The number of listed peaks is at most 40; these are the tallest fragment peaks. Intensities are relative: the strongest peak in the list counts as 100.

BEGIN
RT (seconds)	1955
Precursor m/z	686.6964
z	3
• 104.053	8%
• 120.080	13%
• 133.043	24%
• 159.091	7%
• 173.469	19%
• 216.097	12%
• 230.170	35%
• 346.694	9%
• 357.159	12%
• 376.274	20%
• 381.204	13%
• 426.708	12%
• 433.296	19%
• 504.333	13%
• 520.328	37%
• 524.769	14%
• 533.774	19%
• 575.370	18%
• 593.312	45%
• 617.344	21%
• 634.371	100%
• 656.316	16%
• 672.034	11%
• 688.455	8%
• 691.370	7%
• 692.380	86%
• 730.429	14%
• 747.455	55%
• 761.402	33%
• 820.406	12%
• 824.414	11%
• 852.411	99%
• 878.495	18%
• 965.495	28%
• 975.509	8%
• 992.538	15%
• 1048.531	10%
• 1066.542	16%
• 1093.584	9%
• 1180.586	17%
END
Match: no confident match

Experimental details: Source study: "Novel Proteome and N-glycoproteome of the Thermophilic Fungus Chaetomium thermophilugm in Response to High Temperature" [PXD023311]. The sample comes from Thermochaetoides thermophila. Recorded for this sample: strain: CGMCC 3.17990; material: mycelium; medium: CCM medium; time: 3 days growth; temperature: 30, 50 and 55 °C mixed in one TMT set; fraction: 1. The peptides come from proteins digested with trypsin. Spectra were recorded on Q Exactive Plus using HCD fragmentation.